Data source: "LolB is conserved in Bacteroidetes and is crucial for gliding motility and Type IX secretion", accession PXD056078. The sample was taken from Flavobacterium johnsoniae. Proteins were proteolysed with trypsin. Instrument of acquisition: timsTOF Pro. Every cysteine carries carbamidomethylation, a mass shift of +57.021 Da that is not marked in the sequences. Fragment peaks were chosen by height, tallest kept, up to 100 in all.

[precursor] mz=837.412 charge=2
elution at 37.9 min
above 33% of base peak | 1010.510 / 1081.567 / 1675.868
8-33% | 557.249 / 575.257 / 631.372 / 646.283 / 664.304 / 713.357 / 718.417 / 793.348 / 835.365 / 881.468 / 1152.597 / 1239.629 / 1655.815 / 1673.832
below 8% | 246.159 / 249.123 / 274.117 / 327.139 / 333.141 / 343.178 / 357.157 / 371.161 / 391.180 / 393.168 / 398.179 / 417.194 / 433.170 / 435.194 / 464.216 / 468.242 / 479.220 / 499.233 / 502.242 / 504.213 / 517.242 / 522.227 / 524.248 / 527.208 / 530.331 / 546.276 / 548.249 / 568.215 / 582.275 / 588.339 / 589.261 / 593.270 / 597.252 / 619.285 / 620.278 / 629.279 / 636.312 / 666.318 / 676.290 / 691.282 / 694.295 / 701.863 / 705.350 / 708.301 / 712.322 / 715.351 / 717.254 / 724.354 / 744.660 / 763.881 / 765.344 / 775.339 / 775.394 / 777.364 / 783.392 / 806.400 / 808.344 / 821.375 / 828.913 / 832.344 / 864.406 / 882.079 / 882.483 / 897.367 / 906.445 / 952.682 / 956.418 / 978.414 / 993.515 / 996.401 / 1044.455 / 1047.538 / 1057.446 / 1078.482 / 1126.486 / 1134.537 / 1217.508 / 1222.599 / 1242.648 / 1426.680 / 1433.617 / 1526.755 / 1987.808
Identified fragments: b2 (249.123); int. WS (274.117); b3-H2O (417.194); b3 (435.194); b4 (522.227); y5 (530.331); b5-H2O (575.257); b5 (593.270); y6 (631.372); a6 (636.312); b6 (664.304); y13^2 (713.357); y7 (718.417); y14^2 (763.881); b7-H2O (775.339); b7 (793.348); precursor-NH3^2 (828.913); y8 (881.468); b8 (956.418); y9 (1010.510); y10 (1081.567); b10-H2O (1126.486); y11 (1152.597); y12-NH3 (1222.599); y12 (1239.629); y14 (1526.755)
Peptide: FTWSAAEYSTNVAVK (near certain)
Modified residues: none
Chemical formula: C77H112N18O24
Intensity explained: 47%
Source protein: Hypothetical lipoprotein (Fjoh_1407, A5FK33)
Protein positions: 61-75
Measured neutral mass: 1672.809 Da